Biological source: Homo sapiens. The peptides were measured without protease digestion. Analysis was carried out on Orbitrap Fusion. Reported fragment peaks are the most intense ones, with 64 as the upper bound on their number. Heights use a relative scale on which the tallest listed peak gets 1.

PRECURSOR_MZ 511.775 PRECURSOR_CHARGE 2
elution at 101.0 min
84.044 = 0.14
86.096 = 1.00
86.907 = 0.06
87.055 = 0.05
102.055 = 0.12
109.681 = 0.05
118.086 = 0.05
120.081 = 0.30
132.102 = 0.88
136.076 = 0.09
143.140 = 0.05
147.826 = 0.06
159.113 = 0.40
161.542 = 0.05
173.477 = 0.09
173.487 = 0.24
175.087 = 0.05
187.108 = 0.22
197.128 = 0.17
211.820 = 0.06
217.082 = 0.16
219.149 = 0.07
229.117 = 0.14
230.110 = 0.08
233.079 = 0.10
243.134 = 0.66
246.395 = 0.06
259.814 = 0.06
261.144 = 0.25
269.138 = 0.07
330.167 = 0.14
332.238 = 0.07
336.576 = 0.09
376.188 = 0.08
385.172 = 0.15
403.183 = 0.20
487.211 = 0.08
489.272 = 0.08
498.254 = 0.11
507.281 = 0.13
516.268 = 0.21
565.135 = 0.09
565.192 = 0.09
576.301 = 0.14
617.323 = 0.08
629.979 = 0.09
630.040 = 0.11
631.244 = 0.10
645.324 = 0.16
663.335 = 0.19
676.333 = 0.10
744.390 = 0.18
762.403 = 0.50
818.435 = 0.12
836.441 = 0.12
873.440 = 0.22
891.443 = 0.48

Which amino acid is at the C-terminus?
L/I, that is, leucine or isoleucine.

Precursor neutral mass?
1021.535 Da, from (m/z − 1.00728) × 2.

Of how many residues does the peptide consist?
Peptide length = 9 residues.

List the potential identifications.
{"SVSEIFVEL": 0.99}

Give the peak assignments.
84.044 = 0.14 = immonium E-H2O
86.096 = 1.00 = immonium L/I
86.907 = 0.06 = none
87.055 = 0.05 = none
102.055 = 0.12 = immonium E
109.681 = 0.05 = none
118.086 = 0.05 = none
120.081 = 0.30 = immonium F
132.102 = 0.88 = y1
136.076 = 0.09 = none
143.140 = 0.05 = none
147.826 = 0.06 = none
159.113 = 0.40 = a2
161.542 = 0.05 = none
173.477 = 0.09 = none
173.487 = 0.24 = none
175.087 = 0.05 = none
187.108 = 0.22 = b2
197.128 = 0.17 = none
211.820 = 0.06 = none
217.082 = 0.16 = int. SE
219.149 = 0.07 = none
229.117 = 0.14 = int. VE
230.110 = 0.08 = none
233.079 = 0.10 = none
243.134 = 0.66 = y2-H2O
246.395 = 0.06 = none
259.814 = 0.06 = none
261.144 = 0.25 = y2
269.138 = 0.07 = none
330.167 = 0.14 = int. SEI
332.238 = 0.07 = none
336.576 = 0.09 = none
376.188 = 0.08 = int. FVE
385.172 = 0.15 = b4-H2O
403.183 = 0.20 = b4
487.211 = 0.08 = none
489.272 = 0.08 = y4-H2O
498.254 = 0.11 = b5-H2O
507.281 = 0.13 = y4
516.268 = 0.21 = b5
565.135 = 0.09 = none
565.192 = 0.09 = none
576.301 = 0.14 = none
617.323 = 0.08 = none
629.979 = 0.09 = none
630.040 = 0.11 = none
631.244 = 0.10 = none
645.324 = 0.16 = b6-H2O
663.335 = 0.19 = b6
676.333 = 0.10 = none
744.390 = 0.18 = b7-H2O
762.403 = 0.50 = b7
818.435 = 0.12 = y7-H2O
836.441 = 0.12 = y7
873.440 = 0.22 = b8-H2O
891.443 = 0.48 = b8

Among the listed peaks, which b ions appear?
b2, b4, b5, b6, b7 and b8.

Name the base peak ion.
The ion at m/z 86.096 is immonium L/I, corresponding to the immonium ion of leucine or isoleucine.

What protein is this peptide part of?
Translin (TSN, Q15631), residues 2 to 10.

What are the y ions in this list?
y1, y2, y4 and y7.